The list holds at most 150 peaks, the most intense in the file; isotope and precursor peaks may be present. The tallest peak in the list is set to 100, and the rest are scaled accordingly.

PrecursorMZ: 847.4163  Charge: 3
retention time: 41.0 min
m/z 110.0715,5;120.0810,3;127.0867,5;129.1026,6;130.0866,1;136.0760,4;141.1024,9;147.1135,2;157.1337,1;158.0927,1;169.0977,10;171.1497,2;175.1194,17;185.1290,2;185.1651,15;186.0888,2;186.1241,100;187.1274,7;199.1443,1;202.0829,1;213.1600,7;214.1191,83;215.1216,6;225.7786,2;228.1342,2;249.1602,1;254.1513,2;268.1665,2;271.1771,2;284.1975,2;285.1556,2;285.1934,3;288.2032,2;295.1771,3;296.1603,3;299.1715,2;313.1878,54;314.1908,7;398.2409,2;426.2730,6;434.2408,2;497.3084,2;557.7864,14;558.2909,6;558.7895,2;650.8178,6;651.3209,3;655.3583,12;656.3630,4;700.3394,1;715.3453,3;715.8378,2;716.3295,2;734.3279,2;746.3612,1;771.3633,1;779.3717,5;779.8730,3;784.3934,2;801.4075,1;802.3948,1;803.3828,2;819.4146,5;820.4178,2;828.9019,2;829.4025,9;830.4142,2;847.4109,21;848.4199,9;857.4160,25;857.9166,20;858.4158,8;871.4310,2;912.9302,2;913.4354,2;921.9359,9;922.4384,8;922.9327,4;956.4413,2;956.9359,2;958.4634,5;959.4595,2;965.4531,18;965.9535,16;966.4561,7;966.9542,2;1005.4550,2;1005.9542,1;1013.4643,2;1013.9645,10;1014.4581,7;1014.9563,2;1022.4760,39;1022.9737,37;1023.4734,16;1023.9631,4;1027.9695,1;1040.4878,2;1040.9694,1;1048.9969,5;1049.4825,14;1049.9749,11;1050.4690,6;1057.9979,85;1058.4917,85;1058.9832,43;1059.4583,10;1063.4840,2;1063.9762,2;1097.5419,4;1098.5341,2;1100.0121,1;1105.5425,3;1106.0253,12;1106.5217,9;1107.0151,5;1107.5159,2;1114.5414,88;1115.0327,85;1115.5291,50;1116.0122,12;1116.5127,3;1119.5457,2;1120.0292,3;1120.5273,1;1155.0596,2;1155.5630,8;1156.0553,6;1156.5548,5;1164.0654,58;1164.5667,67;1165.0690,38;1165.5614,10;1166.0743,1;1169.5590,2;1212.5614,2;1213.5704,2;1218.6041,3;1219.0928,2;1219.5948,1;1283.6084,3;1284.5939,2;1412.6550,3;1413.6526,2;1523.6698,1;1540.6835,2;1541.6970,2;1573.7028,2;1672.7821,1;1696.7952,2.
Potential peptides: {"NVVIANSEGVQEADRSSEGFYIR": "near certain"}
Monoisotopic mass: 2539.2303 Da; Mass error: -1.3 ppm; Explained intensity: 77%; Measured neutral mass: 2539.227 Da
Fragment annotation: immonium F (120.0810); immonium Y (136.0760); internal IA-CO (157.1337); y1-NH3 (158.0927); internal VV-CO (171.1497); y1 (175.1194); internal IA (185.1290); internal VI-CO (185.1651); internal AN (186.0888); a2 (186.1241); a2 M+1 (187.1274); internal VV (199.1443); internal NS (202.0829); internal VI (213.1600); b2 (214.1191); b2 M+1 (215.1216); internal VQ (228.1342); y2-NH3 (271.1771); internal VIA (284.1975); internal GVQ (285.1556); a3 (285.1934); y2 (288.2032); b3-H2O (295.1771); b3-NH3 (296.1603); internal IAN (299.1715); b3 (313.1878); b3 M+1 (314.1908); internal VIAN (398.2409); b4 (426.2730); y3-NH3 (434.2408); b5 (497.3084); y9++ (557.7864); y9++ M+1 (558.2909); y9++ M+2 (558.7895); y11++ (650.8178); y11++ M+1 (651.3209); y5 (655.3583); y5 M+1 (656.3630); y12++ (715.3453); y13++ (779.3717); y13++ M+1 (779.8730); y6 (784.3934); y14++ (828.9019); y15++ (857.4160); y15++ M+1 (857.9166); y15++ M+2 (858.4158); y7 (871.4310); y16-H2O++ (912.9302); y16-H2O++ M+1 (913.4354); y16++ (921.9359); y16++ M+1 (922.4384); y16++ M+2 (922.9327); y17-H2O++ (956.4413); y17-H2O++ M+1 (956.9359); y8 (958.4634); y8 M+1 (959.4595); y17++ (965.4531); y17++ M+1 (965.9535); y17++ M+2 (966.4561); y17++ M+3 (966.9542); y18-H2O++ (1013.4643); y18-NH3++ (1013.9645); y18-NH3++ M+1 (1014.4581); y18-NH3++ M+2 (1014.9563); y18++ (1022.4760); y18++ M+1 (1022.9737); y18++ M+2 (1023.4734); y19-H2O++ (1048.9969); y19-NH3++ (1049.4825); y19-NH3++ M+1 (1049.9749); y19-NH3++ M+2 (1050.4690); y19++ (1057.9979); y19++ M+1 (1058.4917); y9-NH3 (1097.5419); y20-H2O++ (1105.5425); y20-NH3++ (1106.0253); y20-NH3++ M+1 (1106.5217); y20-NH3++ M+2 (1107.0151); y20-NH3++ M+3 (1107.5159); y20++ (1114.5414); y21-H2O++ (1155.0596); y21-NH3++ (1155.5630); y21-NH3++ M+1 (1156.0553); y21-NH3++ M+2 (1156.5548); y21++ (1164.0654); y21++ M+1 (1164.5667); y21++ M+2 (1165.0690); y21++ M+3 (1165.5614); y10-NH3 (1212.5614); y10-NH3 M+1 (1213.5704); y11-NH3 (1283.6084); y12-NH3 (1412.6550); y12-NH3 M+1 (1413.6526); y15-NH3 (1696.7952)

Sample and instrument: Proteolytic enzyme: trypsin. The technique used to fragment the peptides was HCD.